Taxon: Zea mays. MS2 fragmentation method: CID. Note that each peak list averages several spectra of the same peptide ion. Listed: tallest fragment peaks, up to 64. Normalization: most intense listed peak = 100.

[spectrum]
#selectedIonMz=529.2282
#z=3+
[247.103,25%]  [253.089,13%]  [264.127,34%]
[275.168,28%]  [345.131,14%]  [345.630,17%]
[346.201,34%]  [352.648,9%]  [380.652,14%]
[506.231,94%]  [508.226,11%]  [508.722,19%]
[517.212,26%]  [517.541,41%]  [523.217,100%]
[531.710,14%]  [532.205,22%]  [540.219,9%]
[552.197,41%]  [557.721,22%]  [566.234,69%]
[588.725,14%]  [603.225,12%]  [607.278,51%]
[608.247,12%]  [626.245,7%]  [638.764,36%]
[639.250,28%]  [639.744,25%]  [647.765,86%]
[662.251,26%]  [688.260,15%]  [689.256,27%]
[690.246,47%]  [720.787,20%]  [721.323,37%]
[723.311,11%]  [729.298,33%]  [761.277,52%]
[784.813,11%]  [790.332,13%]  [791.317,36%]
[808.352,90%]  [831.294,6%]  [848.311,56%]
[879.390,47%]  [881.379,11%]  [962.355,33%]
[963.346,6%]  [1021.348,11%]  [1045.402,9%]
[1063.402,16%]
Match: QYYDHASNTC(+57.02)AAGK
Est. probability: 0.99
PTMs: carbamidomethylation on C10 | Elemental formula: C66H96N20O24S | Cleavages seen: 11 of 13
Matched peaks: 523.217 is precursor-H2O(3+), 506.231 is y(5), 808.352 is y(8), 647.765 is y(12)(2+), 566.234 is y(11)(2+), 848.311 is b(7)-NH3, 761.277 is b(6)-NH3, 607.278 is y(6), 690.246 is b(5)-NH3, 879.390 is y(9), 552.197 is b(4)-H2O, 721.323 is y(7), 638.764 is y(12)-H2O(2+), 791.317 is y(8)-NH3, 264.127 is a(2), 346.201 is y(4), 729.298 is y(13)(2+), 962.355 is b(8)-NH3, 275.168 is y(3), 639.250 is y(12)-NH3(2+), 689.256 is b(5)-H2O, 639.744 is y(12)-NH3(2+) 13C, 557.721 is y(11)-NH3(2+), 532.205 is b(9)-NH3(2+), 720.787 is y(13)-NH3(2+), 508.722 is y(10)(2+), 345.630 is b(5)-NH3(2+), 1063.402 is b(9)-NH3, 380.652 is b(6)-H2O(2+), 345.131 is b(5)-H2O(2+), 531.710 is b(9)-H2O(2+), 790.332 is y(8)-H2O, 253.089 is int(DH), 352.648 is y(7)-NH3(2+), 963.346 is b(8)-NH3 13C